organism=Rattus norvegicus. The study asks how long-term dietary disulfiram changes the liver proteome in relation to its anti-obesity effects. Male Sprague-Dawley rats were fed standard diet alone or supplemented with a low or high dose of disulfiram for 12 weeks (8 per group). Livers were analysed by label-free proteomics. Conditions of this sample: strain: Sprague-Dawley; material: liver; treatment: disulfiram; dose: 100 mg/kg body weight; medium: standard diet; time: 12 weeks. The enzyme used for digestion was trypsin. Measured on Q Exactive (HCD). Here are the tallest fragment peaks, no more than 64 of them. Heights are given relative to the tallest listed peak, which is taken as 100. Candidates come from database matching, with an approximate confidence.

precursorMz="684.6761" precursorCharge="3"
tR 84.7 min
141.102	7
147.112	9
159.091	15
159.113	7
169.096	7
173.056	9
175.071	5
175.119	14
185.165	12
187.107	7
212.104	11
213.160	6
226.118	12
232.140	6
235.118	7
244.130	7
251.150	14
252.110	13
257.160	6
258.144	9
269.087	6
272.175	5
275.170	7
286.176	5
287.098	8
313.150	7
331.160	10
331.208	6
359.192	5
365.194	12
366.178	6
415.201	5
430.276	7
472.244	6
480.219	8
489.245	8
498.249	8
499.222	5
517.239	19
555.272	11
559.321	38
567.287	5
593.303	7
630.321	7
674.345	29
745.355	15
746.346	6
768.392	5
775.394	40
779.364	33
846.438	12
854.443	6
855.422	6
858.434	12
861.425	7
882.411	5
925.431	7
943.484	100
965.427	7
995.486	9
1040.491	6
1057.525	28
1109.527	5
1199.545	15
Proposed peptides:
1. SDKWIDIHNPATN(deam)EVVGR (prob. 99%)
Chemical formula: C89H138N26O30 | Monoisotopic mass: 2051.0072 Da | Error: -0.4 ppm | Explained intensity: 69% | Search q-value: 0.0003 | Species: Rattus norvegicus | Order not shown by the fragments: S1-K3
What each peak is: 175.119 = y1, 232.140 = y2, 331.208 = y3, 430.276 = y4, 559.321 = y5, 674.345 = y6, 775.394 = y7, 846.438 = y8, 943.484 = y9, 472.244 = y9^2+, 1057.525 = y10, 768.392 = y14^2+, 331.160 = b3, 517.239 = b4, 630.321 = b5, 745.355 = b6, 858.434 = b7, 995.486 = b8, 498.249 = b8^2+, 1109.527 = b9, 555.272 = b9^2+, 415.201 = y8-NH3^2+, 1040.491 = y10-NH3, 313.150 = b3-H2O, 489.245 = b8-H2O^2+, 175.071 = a2, 141.102 = internal PA-CO, 169.096 = internal PA, 212.104 = internal NP, 244.130 = internal DK, 251.150 = internal IH, 252.110 = internal HN, 365.194 = internal IHN, 366.178 = internal DIH, 480.219 = internal DIHN, 159.091 = immonium W